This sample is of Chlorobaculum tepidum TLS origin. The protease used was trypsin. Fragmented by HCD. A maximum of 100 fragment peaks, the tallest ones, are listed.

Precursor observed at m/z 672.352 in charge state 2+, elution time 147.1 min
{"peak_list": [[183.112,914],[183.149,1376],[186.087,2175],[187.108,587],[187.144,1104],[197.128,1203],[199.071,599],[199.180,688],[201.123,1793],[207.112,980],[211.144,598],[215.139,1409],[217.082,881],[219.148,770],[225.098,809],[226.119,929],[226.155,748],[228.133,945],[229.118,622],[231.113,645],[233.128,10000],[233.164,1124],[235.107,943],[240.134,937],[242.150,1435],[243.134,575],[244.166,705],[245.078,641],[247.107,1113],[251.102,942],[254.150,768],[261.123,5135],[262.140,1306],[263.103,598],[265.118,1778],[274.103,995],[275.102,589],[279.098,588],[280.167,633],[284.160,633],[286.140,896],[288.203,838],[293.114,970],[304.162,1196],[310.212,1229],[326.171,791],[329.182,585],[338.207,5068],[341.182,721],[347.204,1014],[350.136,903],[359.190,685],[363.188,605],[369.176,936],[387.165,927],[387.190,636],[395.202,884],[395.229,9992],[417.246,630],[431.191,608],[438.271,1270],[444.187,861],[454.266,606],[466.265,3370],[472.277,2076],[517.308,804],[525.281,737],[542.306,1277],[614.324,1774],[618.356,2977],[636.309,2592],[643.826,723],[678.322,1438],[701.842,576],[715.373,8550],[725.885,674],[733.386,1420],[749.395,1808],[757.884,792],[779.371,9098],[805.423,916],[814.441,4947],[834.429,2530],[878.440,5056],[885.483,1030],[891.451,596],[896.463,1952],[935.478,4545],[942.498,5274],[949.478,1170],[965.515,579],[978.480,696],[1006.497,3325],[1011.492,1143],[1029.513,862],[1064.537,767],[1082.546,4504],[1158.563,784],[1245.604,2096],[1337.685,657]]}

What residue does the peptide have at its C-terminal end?
R, that is, arginine.

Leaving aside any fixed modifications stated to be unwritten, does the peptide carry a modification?
Yes. Present: cyclisation to pyroglutamate on the N-terminus and oxidation on M9.

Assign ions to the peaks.
b4 (395.229); y6 (779.371); y6-CH4SO (715.373); y9-CH4SO (942.498); b3 (338.207); y7 (878.440); y7-CH4SO (814.441); b5 (466.265); y9 (1006.497); y5-CH4SO (614.324); y5 (678.322); internal IGA (242.150); a5 (438.271); a3 (310.212); a2 (197.128); y2 (304.162); y8 (949.478); y8-CH4SO (885.483); b2-H2O (207.112); internal GAV (228.133); y3 (417.246); internal GAVT (329.182)

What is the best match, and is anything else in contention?
* [Gln->pyro-Glu]-QLIGAVTNM[Oxidation]IER (near certain)

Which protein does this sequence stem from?
Nucleoside diphosphate kinase (ndk, Q8KAZ6), residues 16 to 27.

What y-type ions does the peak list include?
y2, y3, y5, y6, y7, y8 and y9.

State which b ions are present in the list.
b3, b4 and b5.

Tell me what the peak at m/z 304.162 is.
The peak at m/z 304.162 belongs to y2, i.e. the last 2 residues (ER), charge 1+.